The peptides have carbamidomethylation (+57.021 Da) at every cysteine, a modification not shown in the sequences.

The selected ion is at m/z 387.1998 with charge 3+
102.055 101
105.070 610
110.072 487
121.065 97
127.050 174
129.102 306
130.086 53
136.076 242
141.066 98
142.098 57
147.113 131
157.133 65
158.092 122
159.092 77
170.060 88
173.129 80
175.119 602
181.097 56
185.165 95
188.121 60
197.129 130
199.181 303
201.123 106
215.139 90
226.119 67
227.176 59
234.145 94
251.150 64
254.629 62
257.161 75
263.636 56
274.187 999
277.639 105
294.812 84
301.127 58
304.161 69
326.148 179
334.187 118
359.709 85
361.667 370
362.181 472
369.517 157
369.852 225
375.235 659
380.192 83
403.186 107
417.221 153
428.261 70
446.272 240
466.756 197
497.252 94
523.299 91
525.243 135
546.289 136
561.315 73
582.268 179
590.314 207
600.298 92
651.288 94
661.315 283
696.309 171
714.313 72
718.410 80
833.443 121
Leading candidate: ELHYGNATVR
Confidence: 99%
Modified residues: none
Chemical formula: C50H78N16O16
Monoisotopic mass: 1158.5782 Da
Precursor error: -0.5 ppm
Share of listed intensity explained: 47%
Backbone bonds with an ion: 5 of 9
Source protein: DUF1857 domain-containing protein (C7S16_5179, A0AAW9CTT0)
Position in protein: 59-68
Species: Burkholderia thailandensis
Neutral mass: 1158.578 Da
Stretches of unproven order: E1-H3, Y4-N6
Fragment matches:
| m/z | ion |
|---|---|
| 102.06 | a1 |
| 110.07 | imm(H) |
| 136.08 | imm(Y) |
| 158.09 | y1-NH3 |
| 173.13 | internal TV-CO |
| 175.12 | y1 |
| 188.12 | y3^2+ |
| 201.12 | internal TV |
| 215.14 | a2 |
| 251.15 | internal LH |
| 257.16 | y2-NH3 |
| 274.19 | y2 |
| 301.13 | internal HY |
| 362.18 | b3-H2O |
| 375.24 | y3 |
| 380.19 | b3 |
| 428.26 | y4-H2O |
| 446.27 | y4 |
| 525.24 | b4-H2O |
| 582.27 | b5-H2O |
| 696.31 | b6-H2O |
| 714.31 | b6 |

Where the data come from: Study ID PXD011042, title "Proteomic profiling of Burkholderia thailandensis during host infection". The study's record names Homo sapiens and Burkholderia thailandensis. Sample details: extract: total lysate (input); fraction: gel band 9. Proteolysis: trypsin. Source instrument: Q Exactive.